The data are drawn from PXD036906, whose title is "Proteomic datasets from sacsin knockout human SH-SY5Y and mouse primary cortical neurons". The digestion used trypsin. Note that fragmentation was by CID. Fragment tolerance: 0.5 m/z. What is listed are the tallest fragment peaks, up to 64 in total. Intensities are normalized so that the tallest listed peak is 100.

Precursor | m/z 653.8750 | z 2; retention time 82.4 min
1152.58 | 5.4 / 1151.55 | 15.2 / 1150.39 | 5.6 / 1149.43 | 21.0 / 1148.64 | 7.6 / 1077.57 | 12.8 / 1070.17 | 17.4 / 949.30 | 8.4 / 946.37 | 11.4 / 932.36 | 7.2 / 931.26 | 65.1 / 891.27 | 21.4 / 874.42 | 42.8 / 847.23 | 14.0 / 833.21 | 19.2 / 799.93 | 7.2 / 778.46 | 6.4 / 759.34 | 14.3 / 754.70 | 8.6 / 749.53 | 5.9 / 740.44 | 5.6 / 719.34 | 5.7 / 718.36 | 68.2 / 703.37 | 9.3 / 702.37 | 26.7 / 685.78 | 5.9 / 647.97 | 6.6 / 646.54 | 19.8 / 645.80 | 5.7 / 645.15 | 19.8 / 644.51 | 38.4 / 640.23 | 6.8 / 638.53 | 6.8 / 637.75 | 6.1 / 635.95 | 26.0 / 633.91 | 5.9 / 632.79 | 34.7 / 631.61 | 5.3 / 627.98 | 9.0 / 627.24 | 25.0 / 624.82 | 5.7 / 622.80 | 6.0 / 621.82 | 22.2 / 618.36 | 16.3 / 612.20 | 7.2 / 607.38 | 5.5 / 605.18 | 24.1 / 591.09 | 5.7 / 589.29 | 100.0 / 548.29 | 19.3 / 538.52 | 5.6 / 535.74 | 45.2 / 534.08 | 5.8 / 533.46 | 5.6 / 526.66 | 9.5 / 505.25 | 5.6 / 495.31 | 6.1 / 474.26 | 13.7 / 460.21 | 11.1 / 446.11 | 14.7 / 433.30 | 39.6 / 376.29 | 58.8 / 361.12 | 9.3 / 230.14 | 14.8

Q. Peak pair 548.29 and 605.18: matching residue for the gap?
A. The residue mass of glycine (G) is 57.02, which matches the gap of 56.89.

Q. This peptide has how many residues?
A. Residues: 8.

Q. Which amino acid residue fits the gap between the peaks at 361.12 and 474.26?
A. Between the peaks lies a gap of 113.14, matching leucine or isoleucine (L/I), for which the residue mass is 113.08.

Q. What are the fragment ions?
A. 376.29 is y1 +K[+229.1629]; 548.29 is y3 +GD; 605.18 is y4 +G; 718.36 is y5 +I; 946.37 is y7 +LD; 361.12 is b1 +[+229.1629]-M; 474.26 is b2 +L; 589.29 is b3 +D; 702.37 is b4 +I; 759.34 is b5 +G; 446.11 is a2; 644.51 is precursor-H2O++; 703.37 is b4 13C; 719.34 is y5 13C

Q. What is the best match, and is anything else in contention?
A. [+229.1629]-MLDIGGDK[+229.1629] (almost certain)